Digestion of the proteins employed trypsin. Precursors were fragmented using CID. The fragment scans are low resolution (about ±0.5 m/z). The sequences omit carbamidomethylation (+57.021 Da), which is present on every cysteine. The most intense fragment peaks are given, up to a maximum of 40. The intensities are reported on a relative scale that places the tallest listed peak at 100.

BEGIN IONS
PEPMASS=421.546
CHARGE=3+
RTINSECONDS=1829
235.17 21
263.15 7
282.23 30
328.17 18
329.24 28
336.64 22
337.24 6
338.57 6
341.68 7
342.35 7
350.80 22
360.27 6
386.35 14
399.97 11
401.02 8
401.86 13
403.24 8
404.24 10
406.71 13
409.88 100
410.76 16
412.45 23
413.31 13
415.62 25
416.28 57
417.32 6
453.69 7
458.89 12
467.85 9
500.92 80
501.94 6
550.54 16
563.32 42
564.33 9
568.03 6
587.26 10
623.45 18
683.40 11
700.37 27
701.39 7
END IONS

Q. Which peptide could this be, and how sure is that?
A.
  QSHAYIFSGPR (99%)

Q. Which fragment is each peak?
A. 329.24: y3+, 416.28: y4+, 563.32: y5+, 282.23: y5++, 338.57: y6++, 568.03: y10++, 587.26: b5+, 700.37: b6+, 350.80: b6++, 467.85: b8++, 341.68: b6-H2O++, 458.89: b8-H2O++, 417.32: y4+ isotope, 564.33: y5+ isotope, 701.39: b6+ isotope

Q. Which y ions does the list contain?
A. y3, y4, y5, y6 and y10.

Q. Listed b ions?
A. b5, b6 and b8.

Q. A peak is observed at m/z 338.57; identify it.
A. The peak at m/z 338.57 comes from y6++, that is, the last 6 residues (IFSGPR), charge 2+.

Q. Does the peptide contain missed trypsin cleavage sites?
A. No, none.